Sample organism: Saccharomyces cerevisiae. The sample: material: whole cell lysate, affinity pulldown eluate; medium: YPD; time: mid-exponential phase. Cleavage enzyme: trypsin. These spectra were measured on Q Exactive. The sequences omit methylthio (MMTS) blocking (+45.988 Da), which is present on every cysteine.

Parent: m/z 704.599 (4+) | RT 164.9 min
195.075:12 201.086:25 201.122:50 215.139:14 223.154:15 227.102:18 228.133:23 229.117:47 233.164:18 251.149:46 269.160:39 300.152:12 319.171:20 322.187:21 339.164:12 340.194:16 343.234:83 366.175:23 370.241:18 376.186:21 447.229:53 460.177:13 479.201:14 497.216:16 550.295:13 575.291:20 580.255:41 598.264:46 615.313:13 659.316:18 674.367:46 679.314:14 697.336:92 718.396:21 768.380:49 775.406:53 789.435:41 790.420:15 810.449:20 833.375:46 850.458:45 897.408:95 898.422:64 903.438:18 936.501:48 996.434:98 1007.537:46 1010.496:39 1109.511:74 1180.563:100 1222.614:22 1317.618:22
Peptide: HLN(deam)MTVAELFLDIHAIYEEQQGSR [secure]
Elemental formula: C124H191N33O40S
Measured neutral mass: 2814.367 Da
Residues whose order the peaks leave open: H1-L2, F10-I13, G22-R24
Explained peaks:
201.086: internal-AE
201.122: internal-TV
223.154: a2
229.117: internal-LN(deam)
251.149: b2
300.152: internal-VAE
319.171: y3
322.187: internal-IHA
366.175: b3
376.186: internal-FLD
447.229: y4
479.201: b4-H2O
497.216: b4
575.291: y5
580.255: b5-H2O
598.264: b5
659.316: y11^2
679.314: b6-H2O
697.336: b6
768.380: b7
833.375: y7
897.408: b8
903.438: y15^2
996.434: y8
1010.496: b9
1109.511: y9
1180.563: y10
1317.618: y11